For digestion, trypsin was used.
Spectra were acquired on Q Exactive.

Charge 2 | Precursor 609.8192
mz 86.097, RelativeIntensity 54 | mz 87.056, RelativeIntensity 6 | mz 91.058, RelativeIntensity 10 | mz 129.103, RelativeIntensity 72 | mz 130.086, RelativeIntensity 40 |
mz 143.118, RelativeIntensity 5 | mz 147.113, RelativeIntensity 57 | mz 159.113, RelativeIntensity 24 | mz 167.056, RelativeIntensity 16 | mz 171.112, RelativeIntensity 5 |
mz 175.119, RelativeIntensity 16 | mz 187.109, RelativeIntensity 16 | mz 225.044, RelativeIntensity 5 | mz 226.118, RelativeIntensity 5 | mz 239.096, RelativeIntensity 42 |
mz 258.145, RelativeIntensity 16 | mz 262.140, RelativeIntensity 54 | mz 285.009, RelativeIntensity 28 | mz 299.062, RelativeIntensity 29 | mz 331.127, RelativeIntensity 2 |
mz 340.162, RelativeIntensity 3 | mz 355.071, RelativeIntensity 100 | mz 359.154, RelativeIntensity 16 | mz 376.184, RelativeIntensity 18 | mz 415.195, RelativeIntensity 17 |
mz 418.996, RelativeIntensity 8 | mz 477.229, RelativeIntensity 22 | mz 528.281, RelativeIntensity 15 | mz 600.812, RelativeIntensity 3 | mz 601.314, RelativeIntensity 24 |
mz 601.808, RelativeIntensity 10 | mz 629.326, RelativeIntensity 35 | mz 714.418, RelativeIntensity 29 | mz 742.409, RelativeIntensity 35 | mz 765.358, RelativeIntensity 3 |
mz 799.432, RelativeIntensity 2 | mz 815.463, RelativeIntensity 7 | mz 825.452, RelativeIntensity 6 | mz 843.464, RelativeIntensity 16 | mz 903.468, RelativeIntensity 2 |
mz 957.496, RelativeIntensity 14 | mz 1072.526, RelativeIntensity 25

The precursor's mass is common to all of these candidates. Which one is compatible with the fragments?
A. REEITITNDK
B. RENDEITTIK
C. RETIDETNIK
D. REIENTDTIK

A fits best. How many b and y ions does each candidate match? 11 for A, 2 for B, 2 for C and 3 for D.

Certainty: 99%
Ions assigned: 86.097 = immonium L/I | 87.056 = immonium N | 129.103 = y1-18 | 130.086 = y1-17 | 147.113 = y1 | 262.140 = y2 | 331.127 = int(TND) | 359.154 = y3-17 | 376.184 = y3 | 415.195 = b3 | 477.229 = y4 | 528.281 = b4 | 600.812 = prec-18(2+) | 601.314 = prec-17(2+) | 629.326 = b5 | 714.418 = a6 | 742.409 = b6 | 815.463 = a7 | 825.452 = b7-18 | 843.464 = b7 | 957.496 = b8 | 1072.526 = b9